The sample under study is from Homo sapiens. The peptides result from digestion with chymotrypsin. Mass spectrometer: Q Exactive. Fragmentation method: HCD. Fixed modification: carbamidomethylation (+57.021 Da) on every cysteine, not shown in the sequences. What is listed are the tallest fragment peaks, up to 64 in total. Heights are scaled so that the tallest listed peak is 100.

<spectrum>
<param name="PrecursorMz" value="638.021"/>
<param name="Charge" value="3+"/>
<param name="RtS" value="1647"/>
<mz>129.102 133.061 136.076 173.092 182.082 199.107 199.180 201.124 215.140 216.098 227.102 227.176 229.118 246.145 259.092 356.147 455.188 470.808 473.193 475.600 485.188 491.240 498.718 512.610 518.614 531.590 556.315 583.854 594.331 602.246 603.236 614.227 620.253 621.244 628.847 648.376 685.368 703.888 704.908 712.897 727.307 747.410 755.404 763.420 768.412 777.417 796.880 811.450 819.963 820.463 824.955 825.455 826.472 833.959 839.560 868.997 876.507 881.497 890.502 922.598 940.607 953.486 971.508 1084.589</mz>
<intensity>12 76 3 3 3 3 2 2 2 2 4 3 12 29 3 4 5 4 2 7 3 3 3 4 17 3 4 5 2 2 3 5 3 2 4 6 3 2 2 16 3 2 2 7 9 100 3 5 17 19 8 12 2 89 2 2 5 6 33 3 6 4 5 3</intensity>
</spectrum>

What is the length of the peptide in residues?
Its length is 17 residues.

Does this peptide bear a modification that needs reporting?
No, nothing to report.

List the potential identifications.
GRKKGAKLTPEEEEILN
ID confidence: 99%

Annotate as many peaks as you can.
133.061 -> y1; 246.145 -> y2; 839.560 -> b8; 940.607 -> b9; 470.808 -> b9(2+); 583.854 -> b11(2+); 648.376 -> b12(2+); 712.897 -> b13(2+); 777.417 -> b14(2+); 833.959 -> b15(2+); 890.502 -> b16(2+); 229.118 -> y2-NH3; 922.598 -> b9-H2O; 703.888 -> b13-H2O(2+); 768.412 -> b14-H2O(2+); 824.955 -> b15-H2O(2+); 825.455 -> b15-NH3(2+); 881.497 -> b16-H2O(2+); 199.107 -> internal-TP; 199.180 -> internal-IL-CO; 215.140 -> internal-LT; 227.102 -> internal-PE; 227.176 -> internal-IL; 259.092 -> internal-EE; 356.147 -> internal-PEE; 485.188 -> internal-PEEE; 614.227 -> internal-PEEEE